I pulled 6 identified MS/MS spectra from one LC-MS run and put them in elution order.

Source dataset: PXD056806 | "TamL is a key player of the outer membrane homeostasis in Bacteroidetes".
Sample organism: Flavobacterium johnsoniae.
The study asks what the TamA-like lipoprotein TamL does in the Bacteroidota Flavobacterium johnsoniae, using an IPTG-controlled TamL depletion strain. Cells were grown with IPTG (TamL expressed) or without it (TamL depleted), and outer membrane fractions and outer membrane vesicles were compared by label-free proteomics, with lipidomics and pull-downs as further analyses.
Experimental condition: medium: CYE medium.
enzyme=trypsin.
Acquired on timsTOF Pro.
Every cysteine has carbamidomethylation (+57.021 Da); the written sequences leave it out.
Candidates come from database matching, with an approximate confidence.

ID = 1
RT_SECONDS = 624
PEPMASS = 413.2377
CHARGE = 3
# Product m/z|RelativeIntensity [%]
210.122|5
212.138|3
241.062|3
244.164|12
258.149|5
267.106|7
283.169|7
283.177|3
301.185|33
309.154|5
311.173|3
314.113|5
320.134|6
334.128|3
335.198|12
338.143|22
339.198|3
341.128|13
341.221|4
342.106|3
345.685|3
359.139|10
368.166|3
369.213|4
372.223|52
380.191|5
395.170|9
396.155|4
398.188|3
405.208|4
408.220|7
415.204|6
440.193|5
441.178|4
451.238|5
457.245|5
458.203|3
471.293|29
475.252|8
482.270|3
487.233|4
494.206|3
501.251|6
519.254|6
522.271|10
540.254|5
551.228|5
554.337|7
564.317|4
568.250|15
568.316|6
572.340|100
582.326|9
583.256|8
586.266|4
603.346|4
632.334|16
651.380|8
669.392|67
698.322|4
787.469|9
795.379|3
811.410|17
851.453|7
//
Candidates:
  AEHIAIKEAQK, strong, 90%
Identified fragments:
ion	m/z
y2-NH3	258.15
b3-H2O	320.13
b3	338.14
b4	451.24
y4-H2O	457.25
y4	475.25
b9 2+	482.27
b5	522.27
y5	603.35
y7	787.47

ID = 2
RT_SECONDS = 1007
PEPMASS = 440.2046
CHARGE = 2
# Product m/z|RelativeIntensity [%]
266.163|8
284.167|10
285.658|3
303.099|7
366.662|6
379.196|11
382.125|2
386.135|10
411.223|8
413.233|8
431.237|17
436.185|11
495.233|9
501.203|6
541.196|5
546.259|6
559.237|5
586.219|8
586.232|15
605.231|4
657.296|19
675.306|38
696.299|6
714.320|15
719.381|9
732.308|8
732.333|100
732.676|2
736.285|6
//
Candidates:
  FGEDFHK, very strong, 99%
Identified fragments:
ion	m/z
y2	284.17
y6 2+	366.66
y3	431.24
y4	546.26
y5-H2O	657.30
y5	675.31
y6-H2O	714.32
y6	732.33

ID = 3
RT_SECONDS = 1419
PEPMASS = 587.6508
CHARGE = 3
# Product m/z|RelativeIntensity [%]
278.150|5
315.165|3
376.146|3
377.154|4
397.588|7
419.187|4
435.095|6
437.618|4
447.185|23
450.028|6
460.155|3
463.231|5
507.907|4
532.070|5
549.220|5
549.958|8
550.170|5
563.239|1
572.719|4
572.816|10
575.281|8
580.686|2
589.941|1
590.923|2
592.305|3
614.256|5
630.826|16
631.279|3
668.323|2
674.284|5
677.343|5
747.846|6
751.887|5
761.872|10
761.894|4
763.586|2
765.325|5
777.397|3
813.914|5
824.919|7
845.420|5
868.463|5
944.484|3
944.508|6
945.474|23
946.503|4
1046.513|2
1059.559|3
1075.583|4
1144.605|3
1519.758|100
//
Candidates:
  IKPYDAKPATVNNAMK, strong, 90%
Identified fragments:
ion	m/z
y2	278.15
DAK internal	315.17
PYD internal	376.15
PYDA internal	447.19
y4	463.23
y11 2+	572.82
PYDAK internal	575.28
y7	777.40
y9	945.47
y11	1144.61
y14	1519.76

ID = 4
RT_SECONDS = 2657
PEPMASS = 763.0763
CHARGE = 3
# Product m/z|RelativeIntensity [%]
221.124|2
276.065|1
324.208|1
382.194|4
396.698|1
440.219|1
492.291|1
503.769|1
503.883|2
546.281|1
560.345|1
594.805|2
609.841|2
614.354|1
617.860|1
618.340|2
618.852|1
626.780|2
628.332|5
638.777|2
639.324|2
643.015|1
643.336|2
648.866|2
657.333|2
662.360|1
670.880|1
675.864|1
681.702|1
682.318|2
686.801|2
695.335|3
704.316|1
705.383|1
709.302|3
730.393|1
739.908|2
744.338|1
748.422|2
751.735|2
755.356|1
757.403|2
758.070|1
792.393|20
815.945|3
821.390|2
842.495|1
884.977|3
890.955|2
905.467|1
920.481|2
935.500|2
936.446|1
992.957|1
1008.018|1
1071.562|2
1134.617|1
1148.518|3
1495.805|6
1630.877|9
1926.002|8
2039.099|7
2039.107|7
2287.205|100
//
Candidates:
  TFIGTHPGKDVTIKPGTFNEK, strong, 90%
Identified fragments:
ion	m/z
y7 2+	396.70
b6-H2O	639.32
b6	657.33
b13-NH3 2+	675.86
y6	695.34
y13-NH3 2+	730.39
b14-NH3 2+	739.91
b14 2+	748.42
prec-NH3 3+	757.40
y7	792.39
y15 2+	815.95
y8	920.48
y10	1134.62
b14	1495.81
y15	1630.88
y18	1926.00
y19	2039.10
prec	2287.21

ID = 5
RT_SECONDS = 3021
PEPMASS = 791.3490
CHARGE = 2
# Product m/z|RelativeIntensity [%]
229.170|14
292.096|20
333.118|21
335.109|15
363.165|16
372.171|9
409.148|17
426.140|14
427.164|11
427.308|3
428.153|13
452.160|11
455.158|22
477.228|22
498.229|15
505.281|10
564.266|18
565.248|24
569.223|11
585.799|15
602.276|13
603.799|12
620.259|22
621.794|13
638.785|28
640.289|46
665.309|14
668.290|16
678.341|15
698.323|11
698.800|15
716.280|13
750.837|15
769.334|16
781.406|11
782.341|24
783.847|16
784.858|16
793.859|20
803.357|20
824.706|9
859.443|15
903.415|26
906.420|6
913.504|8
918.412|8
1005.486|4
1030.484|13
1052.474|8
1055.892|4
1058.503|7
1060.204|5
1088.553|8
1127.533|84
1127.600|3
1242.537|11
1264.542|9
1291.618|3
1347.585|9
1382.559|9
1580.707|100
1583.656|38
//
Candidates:
  SM[+15.9949]GYPLNYYDNTK, very strong, 99%
Identified fragments:
ion	m/z
b3	292.10
a4	427.16
b4	455.16
y4	477.23
y9 2+	564.27
y5	640.29
prec-H2O 2+	782.34
y6	803.36
y8	1030.48
y9	1127.53

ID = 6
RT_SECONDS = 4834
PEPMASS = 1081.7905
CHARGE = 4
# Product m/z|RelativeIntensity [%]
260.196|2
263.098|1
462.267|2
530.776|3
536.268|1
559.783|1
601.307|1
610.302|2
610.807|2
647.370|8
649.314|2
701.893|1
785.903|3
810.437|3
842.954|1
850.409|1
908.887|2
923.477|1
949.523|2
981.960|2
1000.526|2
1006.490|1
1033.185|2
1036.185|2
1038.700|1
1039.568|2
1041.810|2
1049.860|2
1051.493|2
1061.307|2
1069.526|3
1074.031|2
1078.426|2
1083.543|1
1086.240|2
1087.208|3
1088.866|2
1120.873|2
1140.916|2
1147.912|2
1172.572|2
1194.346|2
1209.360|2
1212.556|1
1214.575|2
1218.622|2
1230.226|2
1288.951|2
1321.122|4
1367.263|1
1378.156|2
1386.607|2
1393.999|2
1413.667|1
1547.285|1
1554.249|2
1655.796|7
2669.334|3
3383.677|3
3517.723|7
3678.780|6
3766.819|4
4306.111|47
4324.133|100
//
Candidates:
  LRGGYSESPLGTPALALVDTYTKYDPFNNNQMYSVNSIK, strong, 90%
Identified fragments:
ion	m/z
y2	260.20
b10 2+	530.78
b12-NH3 2+	601.31
y6	647.37
y11 2+	649.31
b16 2+	785.90
y7	810.44
b8	850.41
y8-H2O	923.48
b19 2+	949.52
y27 3+	1036.19
y9	1069.53
y29 3+	1088.87
b12	1218.62
y22 2+	1321.12
y14	1655.80
b25	2669.33
b31	3383.68
prec	4324.13